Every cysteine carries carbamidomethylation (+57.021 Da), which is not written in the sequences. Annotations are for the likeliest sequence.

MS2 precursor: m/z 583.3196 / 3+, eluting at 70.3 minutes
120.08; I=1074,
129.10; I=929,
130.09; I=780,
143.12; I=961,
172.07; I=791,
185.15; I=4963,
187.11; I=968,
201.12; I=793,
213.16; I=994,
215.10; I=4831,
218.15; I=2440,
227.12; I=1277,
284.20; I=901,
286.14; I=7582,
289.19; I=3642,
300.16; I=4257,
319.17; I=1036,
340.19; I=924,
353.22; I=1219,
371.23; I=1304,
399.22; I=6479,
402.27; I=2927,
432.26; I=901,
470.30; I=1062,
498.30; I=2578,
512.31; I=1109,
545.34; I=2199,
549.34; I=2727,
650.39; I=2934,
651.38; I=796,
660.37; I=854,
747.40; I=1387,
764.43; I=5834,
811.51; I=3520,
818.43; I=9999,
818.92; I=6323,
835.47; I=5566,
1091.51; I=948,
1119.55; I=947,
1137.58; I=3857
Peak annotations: 120.08 [F immonium]; 129.10 [y1-H2O]; 130.09 [y1-NH3]; 172.07 [GGG internal]; 187.11 [a2]; 201.12 [y2-NH3]; 213.16 [LV internal]; 215.10 [b2]; 218.15 [y2]; 286.14 [b3]; 289.19 [y3]; 371.23 [a4]; 399.22 [b4]; 402.27 [y4]; 470.30 [a5]; 498.30 [b5]; 549.34 [y5]; 650.39 [y6]; 747.40 [y7-NH3]; 764.43 [y7]; 835.47 [y8]; 1137.58 [y12]
Likeliest peptide: VDALVIGGGMANTFLAAK (prob. 99%)
Mods: none | Monoisotopic mass: 1746.9338 Da | Intensity explained: 59% | Bond coverage: 12 of 17 | From protein: Phosphoglycerate kinase (pgk, Q9L560) | Residues: 212-229 | Residues whose order the peaks leave open: V1-D2, G7-M10, A17-K18
Apparently also in the isolation window: IGEEIRDYLDILGSR (3+, m/z 583.65): 300.16 [b3]; 319.17 [y3]; 432.26 [y4]; 545.34 [y5]; 660.37 [y6]

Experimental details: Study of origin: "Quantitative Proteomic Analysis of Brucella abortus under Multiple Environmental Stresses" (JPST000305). The origin of the sample is Brucella abortus. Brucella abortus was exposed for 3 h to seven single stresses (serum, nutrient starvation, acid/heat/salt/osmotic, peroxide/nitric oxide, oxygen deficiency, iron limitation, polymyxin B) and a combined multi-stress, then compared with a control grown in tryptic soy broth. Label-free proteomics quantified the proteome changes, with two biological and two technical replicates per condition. Conditions of this sample: strain: 104-M; material: cells. Proteins were digested with trypsin. Acquisition was done on Q Exactive.